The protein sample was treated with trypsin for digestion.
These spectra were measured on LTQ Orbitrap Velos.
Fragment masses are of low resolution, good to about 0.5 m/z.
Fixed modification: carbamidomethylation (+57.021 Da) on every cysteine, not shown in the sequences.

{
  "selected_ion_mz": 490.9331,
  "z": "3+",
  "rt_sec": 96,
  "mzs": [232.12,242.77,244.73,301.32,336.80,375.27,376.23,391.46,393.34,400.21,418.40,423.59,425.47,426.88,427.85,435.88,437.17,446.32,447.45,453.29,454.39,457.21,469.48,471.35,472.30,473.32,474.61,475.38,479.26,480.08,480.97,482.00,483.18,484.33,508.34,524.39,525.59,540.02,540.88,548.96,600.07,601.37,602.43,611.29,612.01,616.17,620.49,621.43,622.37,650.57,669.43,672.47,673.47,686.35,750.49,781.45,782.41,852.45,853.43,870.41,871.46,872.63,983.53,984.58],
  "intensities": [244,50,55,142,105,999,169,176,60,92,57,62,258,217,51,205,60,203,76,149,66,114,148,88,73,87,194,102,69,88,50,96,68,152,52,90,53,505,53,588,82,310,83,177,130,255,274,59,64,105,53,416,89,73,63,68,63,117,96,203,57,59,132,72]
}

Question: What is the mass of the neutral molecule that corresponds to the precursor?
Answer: By the relation M = (m/z − 1.00728) × 3, M is 1469.777 Da.

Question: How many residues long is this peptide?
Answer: Its length is 14 residues.

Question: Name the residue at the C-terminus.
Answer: Arginine, R.

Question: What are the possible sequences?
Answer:
1) GNTGENLLALLE[Methyl]GR (0.90)

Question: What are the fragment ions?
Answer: 375.27 is y3, 548.96 is b11²⁺, 540.02 is b11-H2O²⁺, 672.47 is y6, 601.37 is y5, 620.49 is b12²⁺, 232.12 is y2, 426.88 is b9-H2O²⁺, 435.88 is b9²⁺, 870.41 is b9, 611.29 is b12-H2O²⁺, 376.23 is y3 iso1, 301.32 is y5²⁺, 983.53 is b10, 852.45 is b9-H2O, 336.80 is y6²⁺, 650.57 is y12²⁺, 400.21 is b8²⁺, 673.47 is y6 iso1, 602.43 is y5 iso1, 600.07 is y11²⁺, 686.35 is b7, 984.58 is b10 iso1, 781.45 is b8-H2O, 393.34 is y7²⁺, 871.46 is b9 iso1, 244.73 is y4²⁺

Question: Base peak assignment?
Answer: m/z 375.27 corresponds to y3, i.e. the last 3 residues (EGR), charge 1+.

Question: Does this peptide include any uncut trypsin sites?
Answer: Zero.

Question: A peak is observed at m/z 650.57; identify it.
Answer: m/z 650.57: y12²⁺, the last 12 residues (TGENLLALLEGR), charge 2+.